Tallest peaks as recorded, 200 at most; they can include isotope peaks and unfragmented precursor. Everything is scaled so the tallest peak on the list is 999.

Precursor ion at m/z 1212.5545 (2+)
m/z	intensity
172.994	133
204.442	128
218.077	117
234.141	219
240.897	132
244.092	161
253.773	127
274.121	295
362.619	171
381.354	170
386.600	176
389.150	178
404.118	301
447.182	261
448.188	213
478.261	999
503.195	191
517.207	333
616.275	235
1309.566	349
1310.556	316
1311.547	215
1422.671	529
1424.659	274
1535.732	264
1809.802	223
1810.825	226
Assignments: y2 (234.141), y4 (478.261), y11 (1309.566), y12 (1422.671), y13 (1535.732), b2 (274.121), b3 (389.150), b4 (517.207), b5 (616.275), int. DQ (244.092), int. DPFS (447.182)
ID: IC(cam)DQVSDAILDAC(cam)LEQDPFSK
ID confidence: 90%
Modifications: carbamidomethylation on C2 and carbamidomethylation on C13
Error: -1.7 ppm
Backbone bonds with an ion: 9 of 20
Order not fixed by the main ion series: I1-C2, S6-A8, D11-D17, P18-F19, S20-K21

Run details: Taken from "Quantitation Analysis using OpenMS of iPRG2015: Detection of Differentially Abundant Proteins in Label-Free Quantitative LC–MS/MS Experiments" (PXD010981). The analysed material came from Saccharomyces cerevisiae. Sample conditions: strain: S288c (ATCC 204508); material: tryptic digest of whole cells with spiked-in protein digests; spike-in mixture: sample 1. Digestion of the proteins employed trypsin. Instrument: Q Exactive; fragmentation: HCD.